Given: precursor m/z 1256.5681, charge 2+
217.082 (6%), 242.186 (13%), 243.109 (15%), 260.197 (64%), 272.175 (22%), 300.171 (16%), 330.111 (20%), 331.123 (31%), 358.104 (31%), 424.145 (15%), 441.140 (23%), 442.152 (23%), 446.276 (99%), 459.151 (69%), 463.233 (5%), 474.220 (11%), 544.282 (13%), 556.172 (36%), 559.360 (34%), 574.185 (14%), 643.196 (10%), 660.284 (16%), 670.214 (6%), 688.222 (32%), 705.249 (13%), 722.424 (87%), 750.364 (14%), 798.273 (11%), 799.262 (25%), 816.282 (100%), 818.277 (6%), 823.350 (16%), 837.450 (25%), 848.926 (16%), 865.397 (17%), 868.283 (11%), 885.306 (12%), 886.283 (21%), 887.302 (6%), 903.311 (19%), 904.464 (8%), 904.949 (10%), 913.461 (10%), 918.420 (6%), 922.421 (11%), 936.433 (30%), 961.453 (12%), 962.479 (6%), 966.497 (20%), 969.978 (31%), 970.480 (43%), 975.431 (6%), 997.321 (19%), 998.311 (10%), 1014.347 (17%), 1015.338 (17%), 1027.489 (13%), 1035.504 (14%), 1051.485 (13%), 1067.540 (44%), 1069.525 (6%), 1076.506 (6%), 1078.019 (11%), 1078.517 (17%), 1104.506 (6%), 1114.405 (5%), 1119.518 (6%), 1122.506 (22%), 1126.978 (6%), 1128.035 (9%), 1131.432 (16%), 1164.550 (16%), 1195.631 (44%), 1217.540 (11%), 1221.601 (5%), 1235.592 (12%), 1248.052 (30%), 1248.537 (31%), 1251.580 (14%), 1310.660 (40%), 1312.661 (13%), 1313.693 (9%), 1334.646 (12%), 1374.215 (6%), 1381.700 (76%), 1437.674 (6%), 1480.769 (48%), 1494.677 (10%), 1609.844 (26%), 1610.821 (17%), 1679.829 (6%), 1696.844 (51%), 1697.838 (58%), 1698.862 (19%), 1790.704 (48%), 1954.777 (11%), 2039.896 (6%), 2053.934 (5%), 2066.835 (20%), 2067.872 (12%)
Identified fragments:
| m/z | ion |
|---|---|
| 217.08 | int TD |
| 242.19 | y2-18 |
| 243.11 | int NQ |
| 260.20 | y2 |
| 272.18 | int LW-28 |
| 300.17 | int LW |
| 330.11 | a3 |
| 331.12 | int TDN |
| 358.10 | b3 |
| 441.14 | b4-18 |
| 446.28 | y3 |
| 459.15 | b4 |
| 463.23 | int YLW |
| 474.22 | int DKTE |
| 556.17 | b5-18 |
| 559.36 | y4 |
| 574.19 | b5 |
| 670.21 | b6-18 |
| 688.22 | b6 |
| 722.42 | y5 |
| 798.27 | b7-18 |
| 799.26 | b7-17 |
| 816.28 | b7 |
| 837.45 | y6 |
| 848.93 | y14^2+ |
| 885.31 | b8-18 |
| 886.28 | b8-17 |
| 903.31 | b8 |
| 961.45 | y16-17^2+ |
| 966.50 | y7 |
| 969.98 | y16^2+ |
| 970.48 | y16^2+ M+1 |
| 1014.35 | b9-18 |
| 1015.34 | b9-17 |
| 1027.49 | y17^2+ |
| 1067.54 | y8 |
| 1078.02 | y18^2+ |
| 1078.52 | y18^2+ M+1 |
| 1114.41 | b10-17 |
| 1126.98 | b19^2+ |
| 1131.43 | b10 |
| 1195.63 | y9 |
| 1248.05 | precursor-17^2+ |
| 1310.66 | y10 |
| 1381.70 | y11 |
| 1480.77 | y12 |
| 1679.83 | y14-17 |
| 1696.84 | y14 |
| 1697.84 | y14 M+1 |
| 1790.70 | b16 |
| 2066.84 | b18 |
Putative peptide: C[Pyro-carbamidomethyl]DVTDNQSEVADKTEDYLWLK
Reliability: likely, 70%

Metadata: The sample is from Homo sapiens. Conditions of this sample: strain: HEK293T; material: cells; treatment: paclitaxel (mitotic arrest); time: mitosis; medium: DMEM with 10% fetal bovine serum; extract: anti-FLAG immunoprecipitation, in-gel digest. The enzyme used for digestion was trypsin. Data were collected with HCD fragmentation on Q Exactive HF.